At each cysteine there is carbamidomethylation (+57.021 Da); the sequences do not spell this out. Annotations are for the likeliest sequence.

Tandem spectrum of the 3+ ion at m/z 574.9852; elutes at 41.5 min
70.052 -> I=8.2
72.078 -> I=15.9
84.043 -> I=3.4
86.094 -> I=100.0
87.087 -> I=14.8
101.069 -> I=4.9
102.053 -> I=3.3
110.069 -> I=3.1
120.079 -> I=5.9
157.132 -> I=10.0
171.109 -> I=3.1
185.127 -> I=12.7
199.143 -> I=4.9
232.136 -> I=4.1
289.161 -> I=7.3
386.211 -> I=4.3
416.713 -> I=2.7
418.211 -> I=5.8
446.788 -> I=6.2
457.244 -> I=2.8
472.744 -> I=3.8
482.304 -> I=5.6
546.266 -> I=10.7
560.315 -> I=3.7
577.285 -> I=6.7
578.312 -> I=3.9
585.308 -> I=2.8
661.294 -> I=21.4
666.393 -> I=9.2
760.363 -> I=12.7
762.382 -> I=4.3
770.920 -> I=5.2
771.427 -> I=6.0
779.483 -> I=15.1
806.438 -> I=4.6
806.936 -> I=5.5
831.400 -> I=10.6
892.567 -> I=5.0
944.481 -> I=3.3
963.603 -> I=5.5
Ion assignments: 289.161 y3 +GGR | 418.211 y4 +E | 546.266 y5 +Q | 661.294 y6 +D | 760.363 y7 +V | 831.400 y8 +A | 944.481 y9 +L | 472.744 y9(2+) | 185.127 b2 +AI | 666.393 b6 | 779.483 b7 +I | 892.567 b8 +L | 446.788 b8(2+) | 963.603 b9 +A | 482.304 b9(2+) | 157.132 a2 | 72.078 imm V | 86.094 imm L/I
Peptide candidates: {"AIRPDLILAVDQEGGR": "99%"}
Chemical formula: C74H127N23O24
Monoisotopic mass: 1721.9424 Da
Backbone bonds with an ion: 9 of 15
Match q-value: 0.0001
Measured neutral mass: 1721.934 Da

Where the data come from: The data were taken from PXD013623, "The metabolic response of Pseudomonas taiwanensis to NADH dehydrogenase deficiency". This sample is of Pseudomonas taiwanensis origin. The study tests whether the three respiratory-chain NADH dehydrogenases of the obligate aerobe Pseudomonas taiwanensis are essential, and how knocking out their genes affects physiology and metabolism. Proteomes of wild type and knockout strains were sampled at early, mid and late exponential growth. Enzymatic digestion was performed using trypsin. Instrument used: 6550 iFunnel Q-TOF LC/MS.